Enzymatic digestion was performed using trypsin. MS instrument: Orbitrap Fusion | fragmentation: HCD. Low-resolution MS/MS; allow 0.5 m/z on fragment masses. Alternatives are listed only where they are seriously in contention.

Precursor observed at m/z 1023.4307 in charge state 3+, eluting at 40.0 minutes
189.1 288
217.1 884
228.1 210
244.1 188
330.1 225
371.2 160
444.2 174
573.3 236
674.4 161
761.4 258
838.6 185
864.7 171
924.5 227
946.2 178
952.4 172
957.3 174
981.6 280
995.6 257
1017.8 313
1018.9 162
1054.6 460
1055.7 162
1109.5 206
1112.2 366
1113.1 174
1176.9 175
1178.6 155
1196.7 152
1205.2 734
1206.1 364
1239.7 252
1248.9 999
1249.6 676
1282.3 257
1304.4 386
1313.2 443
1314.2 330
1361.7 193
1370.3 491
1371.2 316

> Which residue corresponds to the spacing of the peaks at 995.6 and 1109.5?
That is a gap of 113.9, so it matches asparagine (N) (residue mass 114.0).

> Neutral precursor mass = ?
3067.270 Da, from (m/z − 1.00728) × 3.

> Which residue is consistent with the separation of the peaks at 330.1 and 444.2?
Gap of 114.1 observed, consistent with residue mass 114.0 for asparagine (N).

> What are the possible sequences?
SELNESGEDFGEVHENWNAYSSSEHSK
Estimated confidence: very strong

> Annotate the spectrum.
y3 371.2; y6 674.4; y7 761.4; y8 924.5; y9 995.6; y10 1109.5; y14²⁺ 838.6; y16²⁺ 952.4; y18²⁺ 1054.6; y19²⁺ 1112.2; y20²⁺ 1176.9; y21²⁺ 1205.2; y22²⁺ 1248.9; y23²⁺ 1313.2; y24²⁺ 1370.3; b2 217.1; b3 330.1; b4 444.2; b5 573.3; y22-H2O²⁺ 1239.7; a2 189.1; parent-H2O³⁺ 1017.8

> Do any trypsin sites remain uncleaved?
No site was missed.